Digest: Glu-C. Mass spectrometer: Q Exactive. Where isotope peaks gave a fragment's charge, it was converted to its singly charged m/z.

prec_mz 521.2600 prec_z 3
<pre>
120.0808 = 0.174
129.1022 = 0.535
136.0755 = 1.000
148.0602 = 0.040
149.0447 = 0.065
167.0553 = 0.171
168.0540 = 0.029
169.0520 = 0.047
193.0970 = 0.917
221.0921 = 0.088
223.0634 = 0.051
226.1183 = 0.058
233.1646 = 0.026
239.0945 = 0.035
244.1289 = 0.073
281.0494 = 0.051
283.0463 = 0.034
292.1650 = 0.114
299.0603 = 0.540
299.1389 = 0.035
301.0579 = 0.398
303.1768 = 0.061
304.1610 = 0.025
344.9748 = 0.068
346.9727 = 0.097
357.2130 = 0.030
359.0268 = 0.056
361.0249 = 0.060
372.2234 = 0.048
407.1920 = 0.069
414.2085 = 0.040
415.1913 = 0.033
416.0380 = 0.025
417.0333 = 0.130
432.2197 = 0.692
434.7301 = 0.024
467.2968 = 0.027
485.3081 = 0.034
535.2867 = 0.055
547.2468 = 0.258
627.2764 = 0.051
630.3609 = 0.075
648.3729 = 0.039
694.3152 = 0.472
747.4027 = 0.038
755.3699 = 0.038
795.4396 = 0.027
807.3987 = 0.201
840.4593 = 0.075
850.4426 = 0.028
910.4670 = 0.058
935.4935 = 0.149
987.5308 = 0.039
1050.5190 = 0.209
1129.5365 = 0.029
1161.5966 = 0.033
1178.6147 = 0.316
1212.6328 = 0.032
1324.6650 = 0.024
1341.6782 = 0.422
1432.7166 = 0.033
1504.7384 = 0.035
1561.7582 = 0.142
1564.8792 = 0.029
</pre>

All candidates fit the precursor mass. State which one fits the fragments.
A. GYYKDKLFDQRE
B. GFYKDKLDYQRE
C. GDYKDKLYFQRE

A (GYYKDKLFDQRE).

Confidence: 0.99
Ion assignments: 120.0808 -> imm. F, 136.0755 -> imm. Y, 148.0602 -> y(1), 193.0970 -> a(2), 221.0921 -> b(2), 244.1289 -> internal-KD, 292.1650 -> internal-YK, 304.1610 -> y(2), 357.2130 -> internal-DKL, 372.2234 -> internal-KDK, 407.1920 -> internal-YKD, 414.2085 -> y(3)-H2O, 415.1913 -> y(3)-NH3, 432.2197 -> y(3), 434.7301 -> b(7)^2, 485.3081 -> internal-KDKL, 535.2867 -> internal-YKDK, 547.2468 -> y(4), 627.2764 -> b(5), 694.3152 -> y(5), 755.3699 -> b(6), 807.3987 -> y(6), 850.4426 -> b(7)-H2O, 935.4935 -> y(7), 1050.5190 -> y(8), 1161.5966 -> y(9)-NH3, 1178.6147 -> y(9), 1341.6782 -> y(10), 1504.7384 -> y(11), 1561.7582 -> precursor